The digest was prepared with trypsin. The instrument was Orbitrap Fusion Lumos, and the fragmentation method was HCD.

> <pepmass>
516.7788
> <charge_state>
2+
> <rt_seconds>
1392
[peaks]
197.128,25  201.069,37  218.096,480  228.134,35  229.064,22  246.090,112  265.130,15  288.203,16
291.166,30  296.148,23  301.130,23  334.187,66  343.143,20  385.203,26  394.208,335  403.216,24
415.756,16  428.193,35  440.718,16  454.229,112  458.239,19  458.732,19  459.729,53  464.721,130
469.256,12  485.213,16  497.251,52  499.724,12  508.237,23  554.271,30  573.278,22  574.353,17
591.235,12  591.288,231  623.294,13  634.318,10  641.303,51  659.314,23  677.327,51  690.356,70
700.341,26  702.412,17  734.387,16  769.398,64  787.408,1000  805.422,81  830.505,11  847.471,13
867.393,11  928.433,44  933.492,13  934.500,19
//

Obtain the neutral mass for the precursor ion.
Using (m/z − 1.00728) × 2, the mass is 1031.543 Da.

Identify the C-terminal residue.
R (arginine).

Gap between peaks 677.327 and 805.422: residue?
The separation is 128.095, consistent with lysine (K) at residue mass 128.095.

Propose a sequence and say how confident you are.
VQKMEELR
Confidence: 90%

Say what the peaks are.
[(228.134, "b2+"), (288.203, "y2+"), (394.208, "y6-H2O++"), (403.216, "y6++"), (458.239, "y7-H2O++"), (458.732, "y7-NH3++"), (469.256, "b4-H2O+"), (659.314, "y5-H2O+"), (677.327, "y5+"), (787.408, "y6-H2O+"), (805.422, "y6+")]
Further peaks fit a co-eluting peptide: NMPVHYGSK/2 at m/z 516.75, with b2+ 246.090, y3+ 291.166, b3+ 343.143, y4+ 454.229, y5+ 591.288, y6+ 690.356